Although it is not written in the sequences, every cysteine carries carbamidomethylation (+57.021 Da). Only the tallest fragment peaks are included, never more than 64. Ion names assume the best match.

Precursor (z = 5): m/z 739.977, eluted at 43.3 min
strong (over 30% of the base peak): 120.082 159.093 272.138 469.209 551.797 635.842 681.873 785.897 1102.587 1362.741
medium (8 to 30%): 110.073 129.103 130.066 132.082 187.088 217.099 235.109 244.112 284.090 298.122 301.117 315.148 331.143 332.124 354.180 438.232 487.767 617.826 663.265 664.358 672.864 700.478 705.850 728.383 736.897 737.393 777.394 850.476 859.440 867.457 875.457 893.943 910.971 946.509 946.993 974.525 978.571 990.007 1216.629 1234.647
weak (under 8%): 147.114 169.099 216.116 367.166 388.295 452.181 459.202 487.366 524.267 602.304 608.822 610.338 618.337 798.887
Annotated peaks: 147.114 = y1 +K, 388.295 = y3 +LK, 487.366 = y4 +V, 700.478 = y6 +NV, 978.571 = y8 +YD, 1362.741 = y12, 681.873 = y12++, 867.457 = y15++ +GWQ, 910.971 = y16++ +S, 990.007 = y18++ +SA, 272.138 = b2 +RD, 610.338 = b6, 875.457 = b8 +QH, 438.232 = b8++, 974.525 = b9 +V, 487.767 = b9++, 1102.587 = b10 +Q, 551.797 = b10++, 635.842 = b12++ +PA, 664.358 = b13++ +G, 728.383 = b14++ +Q, 785.897 = b15++ +D, 524.267 = b15+++, 859.440 = b16++ +F, 602.304 = b17+++ +S, 129.103 = y1-H2O, 672.864 = y12-H2O++, 736.897 = y13-H2O++, 737.393 = y13-NH3++, 893.943 = b17-H2O++, 169.099 = PA internal, 216.116 = GW-CO internal, 217.099 = FS-H2O internal, 235.109 = FS internal, 244.112 = GW internal, 301.117 = GQD internal, 315.148 = WQ internal, 331.143 = SGW internal, 354.180 = QPAG internal, 459.202 = SGWQ internal, 469.209 = PAGQD internal, 663.265 = PGTEYD internal, 110.073 = imm H, 120.082 = imm F, 159.093 = imm W
Best match: RDPAGLQHVQPAGQDFSASGWQPGTEYDNVVLKK
Reliability: confident, 99%
Chemical formula: C163H247N47O52
Theoretical neutral mass: 3694.8128 Da
Backbone bonds with an ion: 19 of 33
From protein: Docking protein 2 (DOK2, O60496)
Position in protein: 376-409
Protein's organism: Homo sapiens

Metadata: organism=Homo sapiens. The fragmentation method was HCD.